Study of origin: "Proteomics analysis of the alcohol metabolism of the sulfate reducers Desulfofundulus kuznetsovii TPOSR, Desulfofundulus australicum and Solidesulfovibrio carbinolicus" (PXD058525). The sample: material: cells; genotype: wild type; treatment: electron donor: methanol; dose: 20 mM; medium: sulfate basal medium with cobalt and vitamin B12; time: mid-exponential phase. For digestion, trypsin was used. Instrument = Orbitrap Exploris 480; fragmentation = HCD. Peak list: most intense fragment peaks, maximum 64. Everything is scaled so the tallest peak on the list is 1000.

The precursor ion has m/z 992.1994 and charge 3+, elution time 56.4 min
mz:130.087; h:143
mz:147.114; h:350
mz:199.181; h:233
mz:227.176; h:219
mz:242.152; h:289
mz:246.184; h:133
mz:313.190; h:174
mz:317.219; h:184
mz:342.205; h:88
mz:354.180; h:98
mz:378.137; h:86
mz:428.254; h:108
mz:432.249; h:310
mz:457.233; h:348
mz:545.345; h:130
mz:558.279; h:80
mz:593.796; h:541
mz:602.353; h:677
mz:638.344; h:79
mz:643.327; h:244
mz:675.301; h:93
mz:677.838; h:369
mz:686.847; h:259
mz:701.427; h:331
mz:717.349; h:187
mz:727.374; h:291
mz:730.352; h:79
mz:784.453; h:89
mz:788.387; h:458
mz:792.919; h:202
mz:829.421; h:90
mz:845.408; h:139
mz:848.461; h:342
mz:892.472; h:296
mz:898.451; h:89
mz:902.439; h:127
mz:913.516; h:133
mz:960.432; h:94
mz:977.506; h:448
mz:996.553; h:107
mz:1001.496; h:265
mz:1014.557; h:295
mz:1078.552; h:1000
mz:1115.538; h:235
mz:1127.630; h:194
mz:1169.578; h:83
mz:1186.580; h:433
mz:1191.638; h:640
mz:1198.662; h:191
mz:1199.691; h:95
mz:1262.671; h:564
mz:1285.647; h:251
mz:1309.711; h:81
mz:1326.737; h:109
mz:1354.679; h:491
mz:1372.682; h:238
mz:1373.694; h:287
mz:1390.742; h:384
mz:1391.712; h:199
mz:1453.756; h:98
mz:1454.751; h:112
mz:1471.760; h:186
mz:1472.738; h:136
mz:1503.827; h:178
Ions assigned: y1 147.114, y2 246.184, y3 317.219, y4 432.249, y6 602.353, y7 701.427, y8 848.461, y9 977.506, y10 1078.552, y11 1191.638, y12 1262.671, y13 1390.742, y14 1503.827, b2 227.176, b3 342.205, b4 457.233, b6 717.349, b7 788.387, b8 845.408, b9 902.439, b10 1001.496, b11 1115.538, b12 1186.580, b13 1285.647, b14 1372.682, b15 1471.760, y1-NH3 130.087, y10-CH4SO 1014.557, y13-CH4SO 1326.737, y13-NH3 1373.694, b14-H2O 1354.679, b15-H2O 1453.756, a2 199.181, internal LQ 242.152, internal LQA 313.190, internal TEM(ox) 378.137, internal SVLQ 428.254, b15-H2O iso1 1454.751
Potential peptides:
1. LLDDPYAGGVNAVSVLQALTEM(ox)VGLDAVK: good
Mods: oxidation on M22; Molecular formula: C131H216N32O44S; Theoretical neutral mass: 2973.5369 Da; Precursor mass error: +13.3 ppm; Bond coverage: 25 of 28; Precursor neutral mass: 2973.576 Da